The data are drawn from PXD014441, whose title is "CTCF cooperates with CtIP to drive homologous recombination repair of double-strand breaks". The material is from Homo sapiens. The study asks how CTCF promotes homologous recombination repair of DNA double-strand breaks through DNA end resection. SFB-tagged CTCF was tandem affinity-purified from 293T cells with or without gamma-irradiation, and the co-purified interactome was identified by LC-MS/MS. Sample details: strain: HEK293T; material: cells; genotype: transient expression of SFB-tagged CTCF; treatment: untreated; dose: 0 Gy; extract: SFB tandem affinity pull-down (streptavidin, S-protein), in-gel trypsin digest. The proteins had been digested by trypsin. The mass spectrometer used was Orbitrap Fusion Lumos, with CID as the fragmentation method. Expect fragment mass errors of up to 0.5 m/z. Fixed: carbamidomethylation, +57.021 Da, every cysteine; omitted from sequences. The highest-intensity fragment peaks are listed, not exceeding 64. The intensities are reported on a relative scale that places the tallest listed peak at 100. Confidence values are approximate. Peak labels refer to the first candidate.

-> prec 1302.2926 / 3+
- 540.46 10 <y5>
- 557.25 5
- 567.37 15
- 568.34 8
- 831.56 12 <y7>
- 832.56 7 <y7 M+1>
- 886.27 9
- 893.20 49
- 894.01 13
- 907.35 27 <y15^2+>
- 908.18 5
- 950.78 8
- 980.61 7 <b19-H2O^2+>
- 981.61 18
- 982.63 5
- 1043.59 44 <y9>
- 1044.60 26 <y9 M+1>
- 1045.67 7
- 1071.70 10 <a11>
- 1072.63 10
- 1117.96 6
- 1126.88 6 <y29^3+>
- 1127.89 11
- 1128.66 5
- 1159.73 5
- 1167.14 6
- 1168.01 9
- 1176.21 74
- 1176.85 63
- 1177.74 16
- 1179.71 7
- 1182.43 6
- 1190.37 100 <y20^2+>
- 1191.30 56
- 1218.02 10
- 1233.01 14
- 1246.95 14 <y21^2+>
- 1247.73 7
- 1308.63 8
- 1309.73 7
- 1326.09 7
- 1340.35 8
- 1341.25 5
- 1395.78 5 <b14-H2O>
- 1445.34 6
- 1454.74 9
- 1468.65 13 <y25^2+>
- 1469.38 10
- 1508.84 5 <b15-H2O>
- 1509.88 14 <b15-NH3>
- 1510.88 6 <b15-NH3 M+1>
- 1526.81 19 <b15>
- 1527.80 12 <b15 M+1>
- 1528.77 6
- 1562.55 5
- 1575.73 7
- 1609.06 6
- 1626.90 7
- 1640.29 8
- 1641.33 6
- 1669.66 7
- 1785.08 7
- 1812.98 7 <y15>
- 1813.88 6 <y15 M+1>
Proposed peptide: VGANGEVETLEQGELPPQEDPSWQK(fo)DPDYQPPAKK (prob. 0.10) / VGANGEVETLEQGELPPQEDPS(fo)WQKDPDYQPPAKK (prob. 0.10) / (fo)-VGANGEVETLEQGELPPQEDPSWQKDPDYQPPAKK (prob. 0.10)
The fragments leave the site open.